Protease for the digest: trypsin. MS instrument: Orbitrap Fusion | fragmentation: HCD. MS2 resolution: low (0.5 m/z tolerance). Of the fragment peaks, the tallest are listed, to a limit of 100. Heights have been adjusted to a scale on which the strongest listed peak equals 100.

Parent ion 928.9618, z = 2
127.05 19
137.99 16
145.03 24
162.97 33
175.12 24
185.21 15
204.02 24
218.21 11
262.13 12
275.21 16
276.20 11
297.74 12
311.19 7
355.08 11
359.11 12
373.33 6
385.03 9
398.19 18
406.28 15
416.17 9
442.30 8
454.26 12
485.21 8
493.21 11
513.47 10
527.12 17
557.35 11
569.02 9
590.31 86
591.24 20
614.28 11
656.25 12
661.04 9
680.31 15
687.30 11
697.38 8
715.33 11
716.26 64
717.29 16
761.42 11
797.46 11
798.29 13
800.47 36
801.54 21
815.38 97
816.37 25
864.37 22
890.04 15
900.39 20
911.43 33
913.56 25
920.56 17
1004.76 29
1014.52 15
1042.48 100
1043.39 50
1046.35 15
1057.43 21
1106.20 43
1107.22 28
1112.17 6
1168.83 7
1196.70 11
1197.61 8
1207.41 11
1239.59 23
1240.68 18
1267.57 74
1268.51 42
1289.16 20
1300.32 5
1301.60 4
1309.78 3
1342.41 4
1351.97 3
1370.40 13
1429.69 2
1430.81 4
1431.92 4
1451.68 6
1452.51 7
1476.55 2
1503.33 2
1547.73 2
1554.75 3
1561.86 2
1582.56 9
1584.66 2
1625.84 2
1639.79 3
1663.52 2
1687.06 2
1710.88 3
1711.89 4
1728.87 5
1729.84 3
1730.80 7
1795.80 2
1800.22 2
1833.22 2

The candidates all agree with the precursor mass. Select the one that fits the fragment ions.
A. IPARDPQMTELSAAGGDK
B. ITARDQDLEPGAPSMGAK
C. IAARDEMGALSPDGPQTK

B, i.e. ITARDQDLEPGAPSMGAK.

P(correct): 0.99
Identified fragments: 218.21: y2 | 275.21: y3 | 406.28: y4 | 442.30: b4 | 493.21: y5 | 557.35: b5 | 590.31: y6 | 591.24: y6 isotope | 797.46: y9-18 | 800.47: b7 | 801.54: b7 isotope | 815.38: y9 | 816.37: y9 isotope | 913.56: b8 | 1014.52: a9 | 1042.48: b9 | 1043.39: b9 isotope | 1057.43: y11 | 1196.70: b11 | 1197.61: b11 isotope | 1239.59: a12 | 1267.57: b12 | 1268.51: b12 isotope | 1451.68: b14 | 1625.84: y16-17 | 1639.79: b16 | 1710.88: b17